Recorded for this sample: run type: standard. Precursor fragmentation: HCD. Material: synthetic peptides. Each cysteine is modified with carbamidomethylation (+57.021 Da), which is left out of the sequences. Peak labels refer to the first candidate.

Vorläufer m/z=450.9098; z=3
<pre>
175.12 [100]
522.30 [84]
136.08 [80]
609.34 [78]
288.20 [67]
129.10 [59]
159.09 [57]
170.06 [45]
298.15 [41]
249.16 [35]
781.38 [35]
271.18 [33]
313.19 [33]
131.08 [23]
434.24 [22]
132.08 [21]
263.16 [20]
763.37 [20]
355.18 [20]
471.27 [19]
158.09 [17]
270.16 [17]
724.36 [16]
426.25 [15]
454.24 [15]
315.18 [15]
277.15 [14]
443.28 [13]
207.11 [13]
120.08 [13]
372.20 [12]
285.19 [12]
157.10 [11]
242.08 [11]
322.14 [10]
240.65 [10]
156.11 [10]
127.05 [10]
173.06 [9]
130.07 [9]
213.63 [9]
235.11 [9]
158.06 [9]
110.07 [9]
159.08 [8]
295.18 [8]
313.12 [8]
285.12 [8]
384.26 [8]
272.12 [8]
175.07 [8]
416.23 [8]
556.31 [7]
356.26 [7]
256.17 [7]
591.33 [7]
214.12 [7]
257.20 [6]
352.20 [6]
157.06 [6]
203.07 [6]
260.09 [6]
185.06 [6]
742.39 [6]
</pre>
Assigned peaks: {"y1": 175.12, "y2": 288.20, "y4": 522.30, "y5": 609.34, "y6": 724.36, "y7": 781.38, "b2": 315.18, "b2++": 158.09, "b3": 372.20, "b4": 471.27, "b7": 742.39, "y2-NH3": 271.18, "y3-NH3": 434.24, "y5-H2O": 591.33, "y7-H2O": 763.37, "b2-NH3": 298.15, "b3-NH3": 355.18, "b4-NH3": 454.24, "a4": 443.28, "internal GV-CO": 129.10, "internal SA-CO": 131.08, "internal GV": 157.10, "internal SA": 159.08, "internal GD": 173.06, "internal DS-CO": 175.07, "internal DS-H2O": 185.06, "internal DS": 203.07, "internal AY-CO": 207.11, "internal AY": 235.11, "internal GDS-H2O": 242.08, "internal YL-CO": 249.16, "internal GVV": 256.17, "internal GDS": 260.09, "internal VGD": 272.12, "internal YL": 277.15, "internal KGV": 285.19, "internal GVVG": 313.19, "internal SAY": 322.14, "internal KGVV": 384.26, "immonium Y": 136.08, "immonium W": 159.09}
Putative peptide: WKGVVGDSAYLR
Estimated probability: 0.99
Competing matches: none
Mods: none | Formula: C62H95N17O17 | Cleavages seen: 9 of 11 | Measured neutral mass: 1349.708 Da | Order not fixed by the main ion series: W1-K2, A9-Y10